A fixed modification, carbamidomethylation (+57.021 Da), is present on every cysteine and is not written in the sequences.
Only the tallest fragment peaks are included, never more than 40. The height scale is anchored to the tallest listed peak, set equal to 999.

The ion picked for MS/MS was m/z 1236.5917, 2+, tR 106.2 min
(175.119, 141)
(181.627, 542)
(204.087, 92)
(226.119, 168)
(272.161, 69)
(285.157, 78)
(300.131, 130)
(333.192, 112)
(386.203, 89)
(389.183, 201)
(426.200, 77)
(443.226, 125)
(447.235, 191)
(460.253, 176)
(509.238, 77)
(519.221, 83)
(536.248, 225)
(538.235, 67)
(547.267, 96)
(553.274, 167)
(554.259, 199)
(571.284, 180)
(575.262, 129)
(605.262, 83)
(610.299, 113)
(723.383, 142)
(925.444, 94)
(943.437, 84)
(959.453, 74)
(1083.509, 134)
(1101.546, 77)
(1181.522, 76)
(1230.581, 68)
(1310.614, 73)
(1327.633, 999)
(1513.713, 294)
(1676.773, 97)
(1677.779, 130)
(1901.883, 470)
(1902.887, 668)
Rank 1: TGLNGQPQYWPFSASDLYNWK
Posterior probability: 0.99
Modifications: none
Calculated mass: 2471.1546 Da
Error: +5.8 ppm
Share of listed intensity explained: 76%
Cleavages seen: 14 of 20
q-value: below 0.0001
Precursor neutral mass: 2471.169 Da
Residues whose order the peaks leave open: T1-L3, P7-Q8, S13-A14, S15-D16, W20-K21
Fragment ions: [(226.119, "int. QP"), (272.161, "b3"), (285.157, "int. GLN"), (300.131, "int. NGQ"), (333.192, "y2"), (386.203, "b4"), (389.183, "int. PQY"), (426.200, "b5-NH3"), (443.226, "b5"), (447.235, "y3"), (553.274, "b6-H2O"), (554.259, "b6-NH3"), (571.284, "b6"), (575.262, "int. PQYW"), (605.262, "int. PFSASD"), (610.299, "y4"), (723.383, "y5"), (925.444, "y7"), (959.453, "b9"), (1083.509, "y9"), (1230.581, "y10"), (1310.614, "y11-NH3"), (1327.633, "y11"), (1513.713, "y12"), (1676.773, "y13"), (1677.779, "y13 iso1"), (1901.883, "y15"), (1902.887, "y15 iso1")]

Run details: The biological source of the sample is Cricetulus griseus. Recorded for this sample: strain: CHO-K1GS (non-antibody producing); material: cell pellet; medium: CD FortiCHO with 4 mM L-glutamine; treatment: cycloheximide before harvest; dose: 100 µg/ml for 5 min; time: 96 h (exponential phase). Digest: trypsin. Setup: Orbitrap Eclipse, HCD.